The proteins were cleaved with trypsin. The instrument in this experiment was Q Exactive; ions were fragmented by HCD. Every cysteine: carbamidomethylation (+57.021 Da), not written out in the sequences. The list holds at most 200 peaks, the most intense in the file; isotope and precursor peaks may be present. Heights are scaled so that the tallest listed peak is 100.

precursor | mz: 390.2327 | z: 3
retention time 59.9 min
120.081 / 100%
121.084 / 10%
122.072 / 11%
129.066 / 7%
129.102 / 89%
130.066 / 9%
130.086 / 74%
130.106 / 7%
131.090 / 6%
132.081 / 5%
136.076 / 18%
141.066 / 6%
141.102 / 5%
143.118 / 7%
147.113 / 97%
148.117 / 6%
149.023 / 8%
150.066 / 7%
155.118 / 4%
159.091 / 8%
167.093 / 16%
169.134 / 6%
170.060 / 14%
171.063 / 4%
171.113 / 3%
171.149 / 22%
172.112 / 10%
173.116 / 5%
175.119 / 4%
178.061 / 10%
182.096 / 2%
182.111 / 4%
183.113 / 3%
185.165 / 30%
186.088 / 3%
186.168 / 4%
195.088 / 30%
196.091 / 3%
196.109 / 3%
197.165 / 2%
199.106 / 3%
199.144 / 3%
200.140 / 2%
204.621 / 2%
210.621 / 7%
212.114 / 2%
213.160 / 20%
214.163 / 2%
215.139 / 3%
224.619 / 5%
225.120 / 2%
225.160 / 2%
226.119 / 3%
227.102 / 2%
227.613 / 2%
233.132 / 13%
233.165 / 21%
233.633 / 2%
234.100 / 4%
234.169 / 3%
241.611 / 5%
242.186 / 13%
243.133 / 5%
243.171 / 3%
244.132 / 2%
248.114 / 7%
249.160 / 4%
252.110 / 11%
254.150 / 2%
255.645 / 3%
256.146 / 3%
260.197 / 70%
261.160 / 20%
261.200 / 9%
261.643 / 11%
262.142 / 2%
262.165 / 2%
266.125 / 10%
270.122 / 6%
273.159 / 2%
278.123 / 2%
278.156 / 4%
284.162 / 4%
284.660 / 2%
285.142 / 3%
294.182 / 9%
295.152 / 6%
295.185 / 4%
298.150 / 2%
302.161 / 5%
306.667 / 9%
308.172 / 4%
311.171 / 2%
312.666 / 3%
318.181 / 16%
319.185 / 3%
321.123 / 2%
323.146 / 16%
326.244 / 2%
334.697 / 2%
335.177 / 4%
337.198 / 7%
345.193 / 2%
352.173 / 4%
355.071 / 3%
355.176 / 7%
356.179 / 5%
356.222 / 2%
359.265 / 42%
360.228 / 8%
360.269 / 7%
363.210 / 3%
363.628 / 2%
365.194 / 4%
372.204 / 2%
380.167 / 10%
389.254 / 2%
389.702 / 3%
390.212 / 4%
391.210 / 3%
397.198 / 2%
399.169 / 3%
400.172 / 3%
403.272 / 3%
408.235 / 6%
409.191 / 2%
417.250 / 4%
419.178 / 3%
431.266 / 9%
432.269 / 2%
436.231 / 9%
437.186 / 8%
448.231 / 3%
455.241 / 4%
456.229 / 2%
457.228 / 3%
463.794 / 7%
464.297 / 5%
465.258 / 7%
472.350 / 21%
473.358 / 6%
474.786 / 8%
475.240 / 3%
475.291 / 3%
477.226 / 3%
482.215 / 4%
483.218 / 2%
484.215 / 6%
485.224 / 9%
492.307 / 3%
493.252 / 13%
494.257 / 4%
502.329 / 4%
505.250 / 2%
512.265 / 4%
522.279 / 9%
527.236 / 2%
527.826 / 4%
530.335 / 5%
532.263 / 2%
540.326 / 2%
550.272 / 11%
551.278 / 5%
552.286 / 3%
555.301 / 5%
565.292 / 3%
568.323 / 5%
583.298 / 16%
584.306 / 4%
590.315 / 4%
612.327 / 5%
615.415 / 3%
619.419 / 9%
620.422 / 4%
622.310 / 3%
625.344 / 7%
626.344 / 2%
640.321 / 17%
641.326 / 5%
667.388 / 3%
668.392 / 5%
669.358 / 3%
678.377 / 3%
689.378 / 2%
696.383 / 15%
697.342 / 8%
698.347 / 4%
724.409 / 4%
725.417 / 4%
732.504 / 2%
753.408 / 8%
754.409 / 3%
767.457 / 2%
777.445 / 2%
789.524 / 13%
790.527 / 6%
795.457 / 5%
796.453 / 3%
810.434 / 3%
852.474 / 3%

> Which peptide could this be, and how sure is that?
GGAGHGIFIVLK, very high, 99%

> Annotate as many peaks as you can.
120.081: imm F
121.084: imm F iso1
129.102: y1-H2O
130.086: y1-NH3
130.106: y1-H2O iso1
131.090: y1-NH3 iso1
147.113: y1
148.117: y1 iso1
186.088: b3
242.186: y2-H2O
243.171: y2-NH3
252.110: int GHG
260.197: y2
261.200: y2 iso1
266.125: int AGH
308.172: int HGI
318.181: int GIF
319.185: int GIF iso1
323.146: int GAGH
326.244: int IVL
352.173: a5
359.265: y3
360.228: int FIV
360.269: y3 iso1
365.194: int GHGI
380.167: b5
409.191: a6
419.178: b6-H2O
431.266: int GIFI
432.269: int GIFI iso1
437.186: b6
455.241: int HGIF
463.794: y8^2
464.297: y8^2 iso1
472.350: y4
492.307: y9^2
522.279: a7
527.826: y10^2
532.263: b7-H2O
550.272: b7
551.278: b7 iso1
552.286: b7 iso2
619.419: y5
620.422: y5 iso1
697.342: b8
698.347: b8 iso1
732.504: y6
789.524: y7
790.527: y7 iso1
810.434: b9

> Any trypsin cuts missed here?
None.